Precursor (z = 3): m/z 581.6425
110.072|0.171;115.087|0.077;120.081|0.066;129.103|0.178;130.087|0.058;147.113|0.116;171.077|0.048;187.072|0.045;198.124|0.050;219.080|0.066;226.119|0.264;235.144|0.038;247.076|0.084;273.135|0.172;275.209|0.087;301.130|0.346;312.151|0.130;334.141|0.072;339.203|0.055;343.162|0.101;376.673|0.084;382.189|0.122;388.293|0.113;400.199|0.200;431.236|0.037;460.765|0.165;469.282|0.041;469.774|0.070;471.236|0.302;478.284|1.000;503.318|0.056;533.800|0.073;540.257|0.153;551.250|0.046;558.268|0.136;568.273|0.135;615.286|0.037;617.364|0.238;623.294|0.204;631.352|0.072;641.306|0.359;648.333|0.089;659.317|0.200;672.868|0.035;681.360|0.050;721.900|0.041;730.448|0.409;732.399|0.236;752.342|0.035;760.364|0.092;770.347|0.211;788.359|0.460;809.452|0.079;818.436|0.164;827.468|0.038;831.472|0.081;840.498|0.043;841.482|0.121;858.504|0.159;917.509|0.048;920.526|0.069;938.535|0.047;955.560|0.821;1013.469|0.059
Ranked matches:
#1 HYVASTEPQLNDLKK (99%)
Modified residues: none; Calculated monoisotopic mass: 1741.8999 Da; Precursor error: +3.3 ppm; Matched intensity: 77%; Protein match: E3 ubiquitin-protein ligase TRIM31 (TRIM31, Q9BZY9); Position in protein: 216-230; Species: Homo sapiens
Fragment assignments: [(110.072, "imm. H"), (129.103, "y1-H2O"), (130.087, "y1-NH3"), (147.113, "y1"), (198.124, "internal-PQ-CO"), (226.119, "internal-PQ"), (273.135, "a2"), (275.209, "y2"), (301.130, "b2"), (339.203, "internal-PQL"), (343.162, "internal-LND"), (382.189, "b3-H2O"), (388.293, "y3"), (400.199, "b3"), (469.282, "y8-H2O(2+)"), (469.774, "y8-NH3(2+)"), (471.236, "b4"), (478.284, "y8(2+)"), (503.318, "y4"), (533.800, "y9-H2O(2+)"), (540.257, "b5-H2O"), (558.268, "b5"), (568.273, "internal-PQLND"), (617.364, "y5"), (641.306, "b6-H2O"), (659.317, "b6"), (681.360, "internal-PQLNDL"), (721.900, "y13(2+)"), (730.448, "y6"), (760.364, "a7"), (770.347, "b7-H2O"), (788.359, "b7"), (840.498, "y7-H2O"), (841.482, "y7-NH3"), (858.504, "y7"), (938.535, "y8-NH3"), (955.560, "y8"), (1013.469, "b9")]

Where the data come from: Sample source (organism): Homo sapiens. Peptides were generated by digestion with trypsin. Fragmentation method: HCD.